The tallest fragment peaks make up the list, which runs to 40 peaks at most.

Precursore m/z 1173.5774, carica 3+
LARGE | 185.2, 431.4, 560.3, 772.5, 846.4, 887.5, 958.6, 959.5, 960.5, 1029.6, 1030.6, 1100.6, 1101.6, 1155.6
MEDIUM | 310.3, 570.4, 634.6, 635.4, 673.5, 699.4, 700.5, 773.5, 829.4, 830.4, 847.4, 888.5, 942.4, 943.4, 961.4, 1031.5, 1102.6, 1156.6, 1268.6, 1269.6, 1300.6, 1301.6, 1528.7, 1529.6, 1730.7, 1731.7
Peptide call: FPDMAANVIPVLMEFLSDNNEAAAADVLEFVR[+10.0083] - almost certain, 99%
Mods: a heavy SILAC label on R32 | Molecular formula: C151[13C]6H242N34[15N]4O49S2 | Calculated mass: 3517.7137 Da | Error: -0.9 ppm | Explained intensity: 75% | Bond coverage: 14 of 31 | From protein: Coatomer subunit beta (COPB1, P53618) | Organism: Homo sapiens | Measured neutral mass: 3517.710 Da
Peak identities: 185.2 -> y1, 431.4 -> y3, 560.3 -> y4, 673.5 -> y5, 772.5 -> y6, 773.5 -> y6 isotope, 829.4 -> b8-NH3, 846.4 -> b8, 847.4 -> b8 isotope, 887.5 -> y7, 888.5 -> y7 isotope, 942.4 -> b9-NH3, 958.6 -> y8, 959.5 -> b9, 960.5 -> b9 isotope, 1029.6 -> y9, 1030.6 -> y9 isotope, 1100.6 -> y10, 1101.6 -> y10 isotope, 1155.6 -> b11, 1156.6 -> b11 isotope, 1268.6 -> b12, 1269.6 -> b12 isotope, 1300.6 -> y12, 1301.6 -> y12 isotope, 1528.7 -> b14 or y14

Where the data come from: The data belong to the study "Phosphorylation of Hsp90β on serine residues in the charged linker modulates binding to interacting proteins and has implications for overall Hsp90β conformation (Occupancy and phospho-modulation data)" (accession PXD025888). The material is from Homo sapiens. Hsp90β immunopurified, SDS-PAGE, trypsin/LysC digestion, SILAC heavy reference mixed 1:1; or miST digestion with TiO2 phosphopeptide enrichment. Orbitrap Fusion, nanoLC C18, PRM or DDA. Acquired on Orbitrap Fusion. The fragment scans are low resolution (about ±0.5 m/z).